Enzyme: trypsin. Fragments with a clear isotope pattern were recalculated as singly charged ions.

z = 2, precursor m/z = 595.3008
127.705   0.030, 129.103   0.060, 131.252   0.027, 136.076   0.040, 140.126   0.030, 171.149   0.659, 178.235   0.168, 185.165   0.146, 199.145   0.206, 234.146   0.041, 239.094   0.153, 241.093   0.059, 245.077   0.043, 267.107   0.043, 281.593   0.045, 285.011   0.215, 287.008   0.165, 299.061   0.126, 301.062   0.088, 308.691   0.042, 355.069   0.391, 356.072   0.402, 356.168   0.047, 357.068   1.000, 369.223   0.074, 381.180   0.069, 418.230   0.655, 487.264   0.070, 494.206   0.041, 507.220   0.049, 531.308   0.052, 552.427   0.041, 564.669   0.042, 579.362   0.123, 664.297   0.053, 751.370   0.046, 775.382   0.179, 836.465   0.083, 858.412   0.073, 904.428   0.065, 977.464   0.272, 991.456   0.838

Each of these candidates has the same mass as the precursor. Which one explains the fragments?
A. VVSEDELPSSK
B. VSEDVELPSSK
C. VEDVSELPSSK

Best fit: A

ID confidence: 99%
Annotated peaks: 129.103 is y1-H2O; 171.149 is a2; 199.145 is b2; 234.146 is y2; 418.230 is y4; 531.308 is y5; 775.382 is y7; 904.428 is y8; 991.456 is y9